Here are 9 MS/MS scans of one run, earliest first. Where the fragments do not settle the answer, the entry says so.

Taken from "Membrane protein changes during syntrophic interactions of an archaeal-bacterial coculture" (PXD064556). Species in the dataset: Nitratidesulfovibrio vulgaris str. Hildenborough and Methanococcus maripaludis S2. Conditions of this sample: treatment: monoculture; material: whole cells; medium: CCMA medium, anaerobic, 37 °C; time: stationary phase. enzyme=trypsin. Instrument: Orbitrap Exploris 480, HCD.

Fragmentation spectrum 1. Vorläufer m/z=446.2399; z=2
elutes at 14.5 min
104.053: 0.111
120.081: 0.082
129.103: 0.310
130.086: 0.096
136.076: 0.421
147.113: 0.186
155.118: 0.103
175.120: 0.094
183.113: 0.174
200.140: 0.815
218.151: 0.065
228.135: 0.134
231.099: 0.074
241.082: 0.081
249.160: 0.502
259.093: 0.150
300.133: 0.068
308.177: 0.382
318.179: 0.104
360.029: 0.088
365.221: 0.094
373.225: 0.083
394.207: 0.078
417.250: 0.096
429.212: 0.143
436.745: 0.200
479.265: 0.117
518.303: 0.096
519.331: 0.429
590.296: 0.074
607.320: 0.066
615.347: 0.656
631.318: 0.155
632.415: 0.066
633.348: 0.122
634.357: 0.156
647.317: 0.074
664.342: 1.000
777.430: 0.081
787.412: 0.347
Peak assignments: 147.113 y1; 218.151 y2; 365.221 y3; 479.265 y4; 607.320 y5; 664.342 y6; 777.430 y7; 228.135 b2; 129.103 y1-H2O; 130.086 y1-NH3; 590.296 y5-NH3; 647.317 y6-NH3; 200.140 a2; 300.133 int(GQN); 120.081 immonium F
Suggested sequence: NLGQNFAK
Confidence: confident, 99%

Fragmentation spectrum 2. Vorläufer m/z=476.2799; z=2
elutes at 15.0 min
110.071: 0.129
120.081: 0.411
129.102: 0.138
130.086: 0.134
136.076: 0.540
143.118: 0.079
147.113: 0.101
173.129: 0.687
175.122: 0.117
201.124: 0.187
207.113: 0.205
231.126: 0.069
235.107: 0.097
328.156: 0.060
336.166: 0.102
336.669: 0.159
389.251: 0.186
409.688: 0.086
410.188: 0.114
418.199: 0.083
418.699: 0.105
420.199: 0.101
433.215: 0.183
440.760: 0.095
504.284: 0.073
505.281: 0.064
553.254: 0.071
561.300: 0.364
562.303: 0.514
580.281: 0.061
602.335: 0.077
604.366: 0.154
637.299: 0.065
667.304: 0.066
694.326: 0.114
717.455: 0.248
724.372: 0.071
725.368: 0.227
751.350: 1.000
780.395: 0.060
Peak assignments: 147.113 y1; 604.366 y5; 717.455 y6; 440.760 y7 2+; 235.107 b2; 129.102 y1-H2O; 130.086 y1-NH3; 207.113 a2; 136.076 immonium Y
Suggested sequence: AYLKDLTK
Confidence: leaning, 80%

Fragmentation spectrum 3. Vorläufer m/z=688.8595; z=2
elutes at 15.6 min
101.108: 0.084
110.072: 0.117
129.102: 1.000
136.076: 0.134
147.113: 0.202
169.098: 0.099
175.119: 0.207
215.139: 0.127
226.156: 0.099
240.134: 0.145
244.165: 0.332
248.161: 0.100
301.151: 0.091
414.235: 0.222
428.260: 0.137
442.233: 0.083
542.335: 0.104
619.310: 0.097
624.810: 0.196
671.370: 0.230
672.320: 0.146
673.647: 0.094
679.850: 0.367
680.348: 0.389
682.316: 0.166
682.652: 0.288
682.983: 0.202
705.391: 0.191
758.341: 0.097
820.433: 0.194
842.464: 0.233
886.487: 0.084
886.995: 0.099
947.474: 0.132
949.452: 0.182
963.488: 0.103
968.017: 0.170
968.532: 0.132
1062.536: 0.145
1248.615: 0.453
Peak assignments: 147.113 y1; 301.151 y3; 414.235 y4; 542.335 y5; 705.391 y6; 820.433 y7; 949.452 y8; 1062.536 y9; 1248.615 y11; 624.810 y11 2+; 672.320 b6; 963.488 b8; 129.102 y1-H2O; 169.098 b2-NH3; 101.108 a1; 679.850 precursor-H2O 2+; 680.348 precursor-NH3 2+; 136.076 immonium Y
Suggested sequence: KGELEDYKLN(-17.03)GK
Confidence: leaning, 70%

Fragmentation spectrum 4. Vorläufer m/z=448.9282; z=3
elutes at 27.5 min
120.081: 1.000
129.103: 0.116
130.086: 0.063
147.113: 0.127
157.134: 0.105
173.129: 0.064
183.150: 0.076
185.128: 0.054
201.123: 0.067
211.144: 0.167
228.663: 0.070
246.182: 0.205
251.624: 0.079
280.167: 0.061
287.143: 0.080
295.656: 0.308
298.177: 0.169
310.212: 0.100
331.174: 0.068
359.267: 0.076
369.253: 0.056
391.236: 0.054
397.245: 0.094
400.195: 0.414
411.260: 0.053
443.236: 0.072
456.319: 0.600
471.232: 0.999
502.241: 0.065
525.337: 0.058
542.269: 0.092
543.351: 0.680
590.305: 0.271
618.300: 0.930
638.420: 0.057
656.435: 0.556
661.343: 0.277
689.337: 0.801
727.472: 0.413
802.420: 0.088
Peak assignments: 147.113 y1; 246.182 y2; 359.267 y3; 456.319 y4; 228.663 y4 2+; 543.351 y5; 656.435 y6; 727.472 y7; 400.195 b4; 471.232 b5; 618.300 b6; 689.337 b7; 802.420 b8; 129.103 y1-H2O; 130.086 y1-NH3; 525.337 y5-H2O; 638.420 y6-H2O; 443.236 a5; 590.305 a6; 661.343 a7; 157.134 int(AL-CO); 173.129 int(LS-CO); 183.150 int(PL-CO); 185.128 int(AL); 201.123 int(LS); 211.144 int(PL); 280.167 int(LSP-H2O); 298.177 int(LSP); 310.212 int(PLV); 397.245 int(SPLV); 411.260 int(LSPL); 120.081 immonium F
Suggested sequence: ARGDAFALSPLVK
Confidence: confident, 99%

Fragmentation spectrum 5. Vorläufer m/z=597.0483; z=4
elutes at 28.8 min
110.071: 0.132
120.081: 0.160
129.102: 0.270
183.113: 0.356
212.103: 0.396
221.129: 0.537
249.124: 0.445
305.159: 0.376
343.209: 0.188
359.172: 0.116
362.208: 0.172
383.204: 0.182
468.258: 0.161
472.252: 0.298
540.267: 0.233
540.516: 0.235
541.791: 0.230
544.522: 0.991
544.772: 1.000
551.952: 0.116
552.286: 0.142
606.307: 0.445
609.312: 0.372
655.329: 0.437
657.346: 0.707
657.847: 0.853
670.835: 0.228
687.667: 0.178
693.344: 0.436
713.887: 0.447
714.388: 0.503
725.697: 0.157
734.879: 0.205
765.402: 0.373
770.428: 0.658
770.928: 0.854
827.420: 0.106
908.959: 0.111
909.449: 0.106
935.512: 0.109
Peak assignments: 343.209 y3; 472.252 y4; 609.312 y5; 305.159 y5 2+; 765.402 y7; 383.204 y7 2+; 935.512 y9; 468.258 y9 2+; 110.071 immonium H
Suggested sequence: EVPNLYNAKEEYGIGVHEAPR
Confidence: tentative, 40%

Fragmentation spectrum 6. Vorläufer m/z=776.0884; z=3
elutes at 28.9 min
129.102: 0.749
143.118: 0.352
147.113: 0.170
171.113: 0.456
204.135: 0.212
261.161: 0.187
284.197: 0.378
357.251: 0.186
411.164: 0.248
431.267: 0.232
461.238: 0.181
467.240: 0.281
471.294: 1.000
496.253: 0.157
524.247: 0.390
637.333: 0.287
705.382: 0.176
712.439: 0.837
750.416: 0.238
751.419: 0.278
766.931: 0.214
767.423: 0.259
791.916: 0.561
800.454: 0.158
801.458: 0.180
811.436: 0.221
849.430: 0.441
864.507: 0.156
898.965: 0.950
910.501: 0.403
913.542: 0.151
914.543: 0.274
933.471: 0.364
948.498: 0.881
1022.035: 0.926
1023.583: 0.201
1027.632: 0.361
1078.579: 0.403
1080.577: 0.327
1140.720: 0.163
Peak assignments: 147.113 y1; 357.251 y3; 791.916 y15 2+; 898.965 y17 2+; 948.498 y18 2+; 1022.035 y19 2+; 1078.579 y20 2+; 171.113 b2; 284.197 b3; 431.267 b4; 801.458 b8; 914.543 b9; 129.102 y1-H2O; 143.118 a2; 261.161 int(IF); 461.238 int(FVVD)
Suggested sequence: AVIFVVDGLGDRPDKN(+0.98)GNTPLK
Confidence: leaning, 65%
Could also be: AVIFVVDGLGDRPDKNGN(+0.98)TPLK [doubtful, 10%]
These differ only in where the modification sits.

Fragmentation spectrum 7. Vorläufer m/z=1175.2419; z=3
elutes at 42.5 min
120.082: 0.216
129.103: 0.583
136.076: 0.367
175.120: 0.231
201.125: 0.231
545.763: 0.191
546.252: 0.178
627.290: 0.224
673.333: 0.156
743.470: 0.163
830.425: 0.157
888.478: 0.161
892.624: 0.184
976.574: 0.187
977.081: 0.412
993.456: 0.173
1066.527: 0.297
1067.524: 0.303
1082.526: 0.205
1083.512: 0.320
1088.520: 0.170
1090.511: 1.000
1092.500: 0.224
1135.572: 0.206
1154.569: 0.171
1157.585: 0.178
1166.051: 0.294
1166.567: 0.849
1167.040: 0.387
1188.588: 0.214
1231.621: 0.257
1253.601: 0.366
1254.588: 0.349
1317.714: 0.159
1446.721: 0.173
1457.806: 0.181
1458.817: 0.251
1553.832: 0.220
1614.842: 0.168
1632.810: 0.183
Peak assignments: 175.120 y1; 993.456 y9; 1090.511 y10; 545.763 y10 2+; 627.290 y11 2+; 1135.572 b21 2+; 120.082 immonium F; 136.076 immonium Y
Suggested sequence: GTTYNAYLVFGDEKVAVIDNVYPGTSAQMWGR picked at isotope +1
Confidence: tentative, 40%

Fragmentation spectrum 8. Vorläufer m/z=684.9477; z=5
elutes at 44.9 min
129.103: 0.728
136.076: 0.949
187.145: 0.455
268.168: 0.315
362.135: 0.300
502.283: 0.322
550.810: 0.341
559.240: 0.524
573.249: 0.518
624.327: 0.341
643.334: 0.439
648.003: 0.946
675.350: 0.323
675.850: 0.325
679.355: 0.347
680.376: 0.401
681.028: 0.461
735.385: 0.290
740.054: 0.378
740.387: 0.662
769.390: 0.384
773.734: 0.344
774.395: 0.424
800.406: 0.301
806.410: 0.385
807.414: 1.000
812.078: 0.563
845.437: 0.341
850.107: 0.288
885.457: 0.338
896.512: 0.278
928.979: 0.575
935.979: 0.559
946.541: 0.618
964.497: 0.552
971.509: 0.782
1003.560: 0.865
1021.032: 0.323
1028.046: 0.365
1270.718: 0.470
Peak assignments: 800.406 y13 2+; 885.457 y15 2+; 928.979 y16 2+; 964.497 y17 2+; 643.334 y17 3+; 1021.032 y18 2+; 681.028 y18 3+; 735.385 y19 3+; 807.414 y21 3+; 573.249 b5; 136.076 immonium Y
Suggested sequence: SDE(+14.02)NLLTTLDTYLASGIHIGTQQKTEDMRR
Confidence: doubtful, 10%
Could also be: SDENLLTTLD(+14.02)TYLASGIHIGTQQKTEDMRR [doubtful, 10%]; SD(+14.02)ENLLTTLDTYLASGIHIGTQQKTEDMRR [doubtful, 10%]
These differ only in where the modification sits.

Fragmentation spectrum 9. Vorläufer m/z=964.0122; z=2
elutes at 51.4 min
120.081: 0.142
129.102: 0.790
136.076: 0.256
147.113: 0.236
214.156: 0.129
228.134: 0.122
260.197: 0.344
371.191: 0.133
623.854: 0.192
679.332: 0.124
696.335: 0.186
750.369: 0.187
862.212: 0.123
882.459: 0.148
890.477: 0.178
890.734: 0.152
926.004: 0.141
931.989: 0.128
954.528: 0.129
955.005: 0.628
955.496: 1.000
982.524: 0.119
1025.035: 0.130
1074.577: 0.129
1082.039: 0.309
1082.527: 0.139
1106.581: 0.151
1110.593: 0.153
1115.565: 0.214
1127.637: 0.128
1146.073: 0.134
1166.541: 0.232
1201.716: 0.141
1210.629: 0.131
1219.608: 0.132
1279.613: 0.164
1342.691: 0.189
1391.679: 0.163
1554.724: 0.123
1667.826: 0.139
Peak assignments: 147.113 y1; 260.197 y2; 1115.565 y9; 1342.691 y11; 371.191 b3; 1391.679 b12; 1554.724 b13; 1667.826 b14; 129.102 y1-H2O; 890.477 y7-NH3; 1210.629 y10-H2O; 214.156 a2; 955.005 precursor-H2O 2+; 955.496 precursor-NH3 2+; 228.134 int(IN); 136.076 immonium Y
Suggested sequence: QLETINIGELEEYILK with a sodium ion in place of a proton (+21.982 Da) (unlocalised)
Confidence: tentative, 40%